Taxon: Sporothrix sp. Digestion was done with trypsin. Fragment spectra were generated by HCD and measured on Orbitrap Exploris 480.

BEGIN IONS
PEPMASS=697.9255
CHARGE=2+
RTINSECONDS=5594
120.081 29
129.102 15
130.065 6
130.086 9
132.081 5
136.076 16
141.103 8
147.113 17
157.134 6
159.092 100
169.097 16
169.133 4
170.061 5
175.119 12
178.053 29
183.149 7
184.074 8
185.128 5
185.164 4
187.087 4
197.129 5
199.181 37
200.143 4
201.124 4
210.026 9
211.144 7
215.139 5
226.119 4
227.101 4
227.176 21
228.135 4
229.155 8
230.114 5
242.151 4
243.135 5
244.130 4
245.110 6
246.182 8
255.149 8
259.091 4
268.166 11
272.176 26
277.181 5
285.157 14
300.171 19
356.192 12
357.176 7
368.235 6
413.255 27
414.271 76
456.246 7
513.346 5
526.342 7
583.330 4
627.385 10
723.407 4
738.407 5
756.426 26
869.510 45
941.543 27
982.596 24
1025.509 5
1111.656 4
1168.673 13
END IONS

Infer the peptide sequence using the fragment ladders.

The precursor ion (m/z 697.9255, charge 2+) has a neutral mass of 1393.836 Da.

The y ions, taken from the C-terminus, build up from water plus a proton (19.018):
y1 147.113: +128.095 = K
y2 246.182: +99.069 = V
y4 414.271: +168.089 = a gap that could be A + P
y6 627.385: +213.114 = a gap that could be G + R, or N + V
y7 756.426: +129.041 = E
y8 869.510: +113.084 = L/I
y9 982.596: +113.086 = L/I
y10 1168.673: +186.077 = W
From the last y ion to the intact peptide (MH+): 226.17 = tentatively L/I + L/I

b ladder from the N-terminus, baseline proton = 1.007:
b2 227.176: +226.169 = tentatively L/I + L/I
b3 413.255: +186.079 = W
b4 526.342: +113.087 = L/I

Reading, N- to C-terminus: <226.169>WLLE<213.114><168.089>VK (unresolved stretches are given as masses). Any L could be I.

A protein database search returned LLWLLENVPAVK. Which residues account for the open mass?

Gap 226.169 -> LL (226.168)
Gap 213.114 -> NV (213.111)
Gap 168.089 -> PA (168.090)
Peptide mass: 1393.833 Da (calculated).

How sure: 99%
Fragment matches:
immonium W: 159.092
y4: 414.271
y8: 869.510
a2: 199.181
b3: 413.255
y7: 756.426
int. LW-CO: 272.176
y9: 982.596
b2: 227.176
int. LW: 300.171
y1: 147.113
int. PA: 169.097
y1-H2O: 129.102
y10: 1168.673
int. VPA: 268.166
y6: 627.385
y1-NH3: 130.086
int. PA-CO: 141.103
y2-NH3: 229.155
y2: 246.182
b4: 526.342
int. LEN: 357.176
int. LENV: 456.246
int. VP: 197.129
int. LE-CO: 215.139
int. LE: 243.135
int. VP-CO: 169.133